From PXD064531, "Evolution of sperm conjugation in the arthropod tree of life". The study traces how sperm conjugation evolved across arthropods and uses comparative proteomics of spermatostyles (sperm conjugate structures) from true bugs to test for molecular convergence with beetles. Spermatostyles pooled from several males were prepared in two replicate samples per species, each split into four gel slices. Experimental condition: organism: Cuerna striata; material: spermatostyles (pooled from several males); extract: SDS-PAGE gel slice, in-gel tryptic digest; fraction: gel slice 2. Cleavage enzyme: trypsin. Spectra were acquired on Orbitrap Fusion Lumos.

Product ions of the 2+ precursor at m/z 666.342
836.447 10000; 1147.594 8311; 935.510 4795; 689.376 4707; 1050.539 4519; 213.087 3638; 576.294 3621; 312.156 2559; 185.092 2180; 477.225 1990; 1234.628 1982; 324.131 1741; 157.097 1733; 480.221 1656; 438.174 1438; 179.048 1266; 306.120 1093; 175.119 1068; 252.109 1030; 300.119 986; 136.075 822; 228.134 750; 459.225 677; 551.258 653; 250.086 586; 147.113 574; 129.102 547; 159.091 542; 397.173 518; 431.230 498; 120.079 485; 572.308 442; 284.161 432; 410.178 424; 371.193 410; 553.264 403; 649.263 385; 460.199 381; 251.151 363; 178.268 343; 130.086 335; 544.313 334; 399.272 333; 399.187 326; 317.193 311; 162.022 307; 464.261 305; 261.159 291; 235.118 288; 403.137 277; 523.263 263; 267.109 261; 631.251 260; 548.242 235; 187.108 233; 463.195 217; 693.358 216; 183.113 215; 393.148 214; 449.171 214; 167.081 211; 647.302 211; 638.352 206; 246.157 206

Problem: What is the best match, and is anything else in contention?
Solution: PSPDVFLVC[+57.0215]AAR
Assignment confidence: confident
Runners-up: none close

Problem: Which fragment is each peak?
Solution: 175.12 y1, 246.16 y2, 317.19 y3, 477.23 y4, 576.29 y5, 689.38 y6, 836.45 y7, 935.51 y8, 1050.54 y9, 1147.59 y10, 1234.63 y11, 185.09 b2, 397.17 b4, 460.20 y4-NH3, 167.08 b2-H2O, 157.10 a2, 213.09 int(PD), 261.16 int(FL), 300.12 int(SPD), 312.16 int(PDV), 399.19 int(SPDV), 459.23 int(PDVF), 572.31 int(PDVFL), 120.08 imm. F

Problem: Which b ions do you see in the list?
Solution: b2 and b4.